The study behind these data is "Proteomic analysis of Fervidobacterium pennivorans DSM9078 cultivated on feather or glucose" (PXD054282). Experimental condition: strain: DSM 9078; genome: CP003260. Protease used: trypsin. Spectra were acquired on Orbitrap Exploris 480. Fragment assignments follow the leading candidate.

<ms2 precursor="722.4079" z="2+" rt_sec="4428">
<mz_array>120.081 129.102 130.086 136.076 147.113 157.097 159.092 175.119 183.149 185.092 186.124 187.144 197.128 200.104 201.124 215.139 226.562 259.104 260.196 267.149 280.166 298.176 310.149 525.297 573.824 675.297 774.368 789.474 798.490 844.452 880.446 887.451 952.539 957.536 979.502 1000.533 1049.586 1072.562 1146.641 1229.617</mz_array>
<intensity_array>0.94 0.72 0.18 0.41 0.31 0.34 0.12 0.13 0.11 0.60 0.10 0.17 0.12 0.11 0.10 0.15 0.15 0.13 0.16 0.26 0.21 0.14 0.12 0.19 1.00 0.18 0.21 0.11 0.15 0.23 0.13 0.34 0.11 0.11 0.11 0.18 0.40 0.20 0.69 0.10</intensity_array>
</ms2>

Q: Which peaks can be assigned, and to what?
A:
129.102,y1-H2O
130.086,y1-NH3
136.076,imm. Y
147.113,y1
157.097,a2
185.092,b2
260.196,y2
280.166,b3-H2O
298.176,b3
525.297,y9^2
573.824,y10^2
675.297,internal PPYTTD
789.474,y7
952.539,y8
1049.586,y9
1146.641,y10

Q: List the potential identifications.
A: {"SPLPPYTTDVILK": "confident, 99%"}

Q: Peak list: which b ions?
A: b2 and b3.

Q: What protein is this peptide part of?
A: Reverse gyrase (rgy, H9UDK4), residues 856 to 868.

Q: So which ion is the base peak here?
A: m/z 573.824 represents y10^2, namely the last 10 residues (PPYTTDVILK), charge 2+.

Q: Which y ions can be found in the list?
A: y1, y2, y7, y8, y9 and y10.